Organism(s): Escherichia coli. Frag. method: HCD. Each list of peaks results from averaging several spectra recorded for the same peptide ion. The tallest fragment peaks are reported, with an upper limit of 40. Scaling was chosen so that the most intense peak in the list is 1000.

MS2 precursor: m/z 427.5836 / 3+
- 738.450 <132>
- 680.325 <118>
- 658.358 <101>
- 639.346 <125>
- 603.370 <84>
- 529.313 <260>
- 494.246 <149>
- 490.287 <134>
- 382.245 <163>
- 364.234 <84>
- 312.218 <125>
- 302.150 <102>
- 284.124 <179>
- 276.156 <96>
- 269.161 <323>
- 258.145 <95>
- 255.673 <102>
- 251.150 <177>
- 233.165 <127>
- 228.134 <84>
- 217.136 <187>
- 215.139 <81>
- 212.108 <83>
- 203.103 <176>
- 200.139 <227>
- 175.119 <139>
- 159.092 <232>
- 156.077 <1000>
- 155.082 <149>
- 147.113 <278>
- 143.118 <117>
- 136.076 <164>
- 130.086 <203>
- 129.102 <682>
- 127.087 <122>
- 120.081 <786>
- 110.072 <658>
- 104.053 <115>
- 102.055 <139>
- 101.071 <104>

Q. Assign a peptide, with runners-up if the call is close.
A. NLKPEGIFLLH (99%)

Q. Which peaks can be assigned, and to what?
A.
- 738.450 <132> none
- 680.325 <118> none
- 658.358 <101> none
- 639.346 <125> b6
- 603.370 <84> none
- 529.313 <260> y4
- 494.246 <149> none
- 490.287 <134> none
- 382.245 <163> y3
- 364.234 <84> y3-H2O
- 312.218 <125> none
- 302.150 <102> none
- 284.124 <179> internal-PEG
- 276.156 <96> none
- 269.161 <323> y2
- 258.145 <95> none
- 255.673 <102> none
- 251.150 <177> y2-H2O
- 233.165 <127> none
- 228.134 <84> b2
- 217.136 <187> none
- 215.139 <81> none
- 212.108 <83> none
- 203.103 <176> none
- 200.139 <227> a2
- 175.119 <139> none
- 159.092 <232> none
- 156.077 <1000> y1
- 155.082 <149> none
- 147.113 <278> none
- 143.118 <117> none
- 136.076 <164> none
- 130.086 <203> none
- 129.102 <682> none
- 127.087 <122> none
- 120.081 <786> F immonium
- 110.072 <658> H immonium
- 104.053 <115> none
- 102.055 <139> E immonium
- 101.071 <104> none

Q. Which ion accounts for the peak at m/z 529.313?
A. m/z 529.313 is due to y4, that is, the last 4 residues (FLLH), charge 1+.